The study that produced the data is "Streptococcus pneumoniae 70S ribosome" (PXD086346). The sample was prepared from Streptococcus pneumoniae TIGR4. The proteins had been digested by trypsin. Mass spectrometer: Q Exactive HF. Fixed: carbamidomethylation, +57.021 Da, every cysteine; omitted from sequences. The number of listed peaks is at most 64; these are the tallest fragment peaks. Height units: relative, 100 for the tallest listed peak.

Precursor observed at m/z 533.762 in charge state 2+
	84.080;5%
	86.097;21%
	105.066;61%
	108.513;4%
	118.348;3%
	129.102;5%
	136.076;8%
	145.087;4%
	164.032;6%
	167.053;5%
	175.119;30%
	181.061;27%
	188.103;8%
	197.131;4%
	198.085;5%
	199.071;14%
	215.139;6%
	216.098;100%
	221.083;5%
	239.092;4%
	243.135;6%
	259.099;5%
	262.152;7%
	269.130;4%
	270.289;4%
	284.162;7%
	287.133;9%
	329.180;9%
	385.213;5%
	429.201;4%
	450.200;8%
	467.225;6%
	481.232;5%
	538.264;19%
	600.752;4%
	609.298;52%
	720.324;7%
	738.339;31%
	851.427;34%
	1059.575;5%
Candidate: SQLEAAYER
Match probability: 0.99
Theoretical neutral mass: 1065.5091 Da | Explained intensity: 67% | Cleavages seen: 6 of 8 | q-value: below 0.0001 | Source protein: ABC transporter, ATP-binding protein (SP_0770, A0A0H2UPF2) | Location: 255-263 | Organism: Streptococcus pneumoniae | Measured neutral mass: 1065.509 Da | Residues the ladder does not order: S1-Q2, Y7-E8
Assignments:
| m/z | ion |
|---|---|
| 86.097 | Imm-L/I |
| 136.076 | Imm-Y |
| 175.119 | y1 |
| 188.103 | a2 |
| 198.085 | b2-H2O |
| 199.071 | b2-NH3 |
| 215.139 | int(LE-CO) |
| 216.098 | b2 |
| 243.135 | int(LE) |
| 287.133 | y2-NH3 |
| 329.180 | b3 |
| 450.200 | y3-NH3 |
| 467.225 | y3 |
| 538.264 | y4 |
| 609.298 | y5 |
| 720.324 | y6-H2O |
| 738.339 | y6 |
| 851.427 | y7 |